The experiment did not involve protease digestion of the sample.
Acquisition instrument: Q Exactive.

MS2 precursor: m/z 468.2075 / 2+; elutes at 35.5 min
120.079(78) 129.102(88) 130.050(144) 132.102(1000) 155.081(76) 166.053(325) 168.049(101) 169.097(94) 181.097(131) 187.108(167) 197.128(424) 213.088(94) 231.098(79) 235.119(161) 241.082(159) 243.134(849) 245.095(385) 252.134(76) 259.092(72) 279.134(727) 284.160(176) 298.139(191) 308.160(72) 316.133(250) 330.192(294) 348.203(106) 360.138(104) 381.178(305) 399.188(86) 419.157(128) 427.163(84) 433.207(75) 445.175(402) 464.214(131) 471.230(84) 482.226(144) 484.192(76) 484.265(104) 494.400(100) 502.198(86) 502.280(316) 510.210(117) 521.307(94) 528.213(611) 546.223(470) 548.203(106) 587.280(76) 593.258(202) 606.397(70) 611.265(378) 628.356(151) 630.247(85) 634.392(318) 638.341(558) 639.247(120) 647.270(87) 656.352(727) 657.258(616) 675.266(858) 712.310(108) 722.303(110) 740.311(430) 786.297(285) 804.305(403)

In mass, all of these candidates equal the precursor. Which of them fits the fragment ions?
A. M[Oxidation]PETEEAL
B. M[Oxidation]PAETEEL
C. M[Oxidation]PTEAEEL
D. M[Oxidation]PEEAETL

Answer: B

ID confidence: 95%
Identified fragments: 132.102 y1 | 675.266 b6 | 243.134 y2-H2O | 657.258 b6-H2O | 528.213 b5-H2O | 546.223 b5 | 740.311 b7-CH4SO | 804.305 b7 | 445.175 b4 | 245.095 b2 | 611.265 b6-CH4SO | 381.178 b4-CH4SO | 786.297 b7-H2O | 316.133 b3 | 298.139 internal PAE | 241.082 internal EE-H2O | 482.226 b5-CH4SO | 181.097 b2-CH4SO | 360.138 internal ETE | 169.097 internal PA | 213.088 internal ET-H2O | 647.270 a6 | 399.188 internal PAET | 427.163 b4-H2O | 231.098 internal ET | 252.134 b3-CH4SO | 259.092 internal EE